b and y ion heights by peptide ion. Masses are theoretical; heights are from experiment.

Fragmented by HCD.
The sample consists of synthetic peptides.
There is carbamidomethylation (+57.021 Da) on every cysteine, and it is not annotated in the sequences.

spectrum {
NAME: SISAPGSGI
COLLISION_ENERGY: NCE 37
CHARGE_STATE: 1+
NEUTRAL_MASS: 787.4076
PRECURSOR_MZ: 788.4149
       mz     Abund       ion
  132.102       6.1        y1
  189.123      12.0        y2
  201.123      18.8        b2
  276.155      13.4        y3
  288.155      10.7        b3
  333.177       8.9        y4
  359.193       1.2        b4
  430.230     100.0        y5
  456.245       0.2        b5
  501.267       5.9        y6
  513.267       0.2        b6
  600.299       0.2        b7
  657.320       0.2        b8
}

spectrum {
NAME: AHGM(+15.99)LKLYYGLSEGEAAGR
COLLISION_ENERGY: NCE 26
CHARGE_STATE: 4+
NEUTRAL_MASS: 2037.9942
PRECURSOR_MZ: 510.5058
       mz     Abund       ion
  175.119      10.1        y1
  187.611       3.9      y4^2
  209.103      17.2        b2
  232.140      26.1        y2
  266.125       1.5        b3
  280.643       6.4      y6^2
  303.178      47.3        y3
  345.164       1.9      y7^2
  374.215      87.8        y4
  388.680       5.6      y8^2
  413.160       4.3        b4
  445.222       7.2      y9^2
  450.901       4.1     b12^3
  465.747       8.4      b8^2
  503.257      27.3        y5
  505.260      15.0     y14^3
  512.922       2.1     b14^3
  526.244       8.7        b5
  547.279       8.4      b9^2
  560.279     100.0        y6
  575.789      45.5     b10^2
  632.331      39.3     b11^2
  654.339       5.2        b6
  675.847      17.2     b12^2
  689.321      20.1        y7
  740.369       8.3     b13^2
  767.423       3.6        b7
  768.879      13.8     b14^2
  776.353      18.4        y8
  833.401       7.9     b15^2
  930.487       4.0        b8
 1263.655       2.2       b11
}

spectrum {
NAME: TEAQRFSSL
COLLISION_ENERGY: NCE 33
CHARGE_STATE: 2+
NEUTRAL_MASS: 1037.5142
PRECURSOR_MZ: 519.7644
       mz     Abund       ion
  132.102      39.7        y1
  219.134      16.4        y2
  231.098      28.4        b2
  609.336      11.0        y5
  737.394      17.9        y6
  808.431     100.0        y7
  820.395       8.1        b7
  907.427      10.0        b8
  937.474      11.9        y8
}

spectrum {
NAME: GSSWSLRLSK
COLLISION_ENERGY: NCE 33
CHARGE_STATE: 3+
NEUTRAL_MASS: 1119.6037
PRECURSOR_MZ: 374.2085
       mz     Abund       ion
  145.061      19.0        b2
  147.113      29.8        y1
  234.145      10.4        y2
  252.169       1.3      y4^2
  308.711       5.9      y5^2
  347.229       3.6        y3
  352.227      42.2      y6^2
  444.240       1.0      b8^2
  445.266      15.3      y7^2
  488.782       9.7      y8^2
  503.330       8.8        y4
  616.414      16.6        y5
  703.446     100.0        y6
  889.525       3.1        y7
}

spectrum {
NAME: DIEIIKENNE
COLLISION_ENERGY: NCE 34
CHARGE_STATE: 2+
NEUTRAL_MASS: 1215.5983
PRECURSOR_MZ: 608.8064
       mz     Abund       ion
  148.060      18.8        y1
  229.118     100.0        b2
  262.103       9.9        y2
  358.161      85.4        b3
  373.688       0.2      y6^2
  376.146       4.7        y3
  430.230       0.3      y7^2
  471.245      13.7        b4
  478.258       0.3      b8^2
  505.189       3.7        y4
  584.329       1.5        b5
  633.284      31.8        y5
  746.368      28.9        y6
  841.467       4.3        b7
  859.452      13.0        y7
  955.509       2.0        b8
  988.495      13.9        y8
 1069.552       0.7        b9
}

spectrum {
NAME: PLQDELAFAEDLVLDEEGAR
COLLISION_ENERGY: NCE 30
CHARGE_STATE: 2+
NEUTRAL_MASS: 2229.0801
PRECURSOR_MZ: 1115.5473
       mz     Abund       ion
  211.144      14.4        b2
  303.178      17.9        y3
  339.203      47.0        b3
  454.230      41.5        b4
  561.263      21.7        y5
  583.272      37.8        b5
  676.290      14.6        y6
  696.356      27.0        b6
  767.393      19.1        b7
  789.374      24.5        y7
  914.462      14.7        b8
 1001.526      20.5        y9
 1116.553     100.0       y10
 1245.596      24.1       y11
 1316.633      60.1       y12
 1463.701      54.9       y13
 1534.738      65.7       y14
 1647.822      16.6       y15
}

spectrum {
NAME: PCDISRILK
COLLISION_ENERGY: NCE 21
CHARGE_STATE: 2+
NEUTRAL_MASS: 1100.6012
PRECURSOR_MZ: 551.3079
       mz     Abund       ion
  147.113      43.6        y1
  258.091      44.9        b2
  260.197      21.5        y2
  373.118      32.3        b3
  373.281       5.7        y3
  421.713      17.5      b7^2
  478.255     100.0      b8^2
  486.202      12.0        b4
  502.781      48.0      y8^2
  616.414      17.4        y5
  729.335       7.8        b6
  729.498      22.5        y6
  842.419      22.8        b7
  844.525      71.9        y7
  955.503      50.8        b8
 1004.556      22.0        y8
}

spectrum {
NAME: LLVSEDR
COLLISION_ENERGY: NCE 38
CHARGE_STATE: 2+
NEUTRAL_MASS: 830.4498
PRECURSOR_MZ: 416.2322
       mz     Abund       ion
  175.119     100.0        y1
  227.175      16.9        b2
  290.146      23.9        y2
  506.221      51.2        y4
  605.289      99.1        y5
  718.373      26.0        y6
}

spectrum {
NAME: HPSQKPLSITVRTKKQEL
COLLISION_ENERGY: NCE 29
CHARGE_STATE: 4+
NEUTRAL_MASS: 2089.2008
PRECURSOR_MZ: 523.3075
       mz     Abund       ion
  132.102      24.4        y1
  235.119      33.1        b2
  289.656       3.4      b5^2
  322.151       3.4        b3
  338.182       9.6      b6^2
  394.724       9.3      b7^2
  450.210      10.3        b4
  504.975      53.0     y13^3
  551.833       5.4      y9^2
  578.305       8.6        b5
  608.375      12.1     y10^2
  610.695       3.9     b16^3
  619.370      15.6     y16^3
  651.721     100.0     y17^3
  651.891      48.2     y11^2
  653.709       6.5     b17^3
  708.433      21.6     y12^2
  756.959      64.0     y13^2
}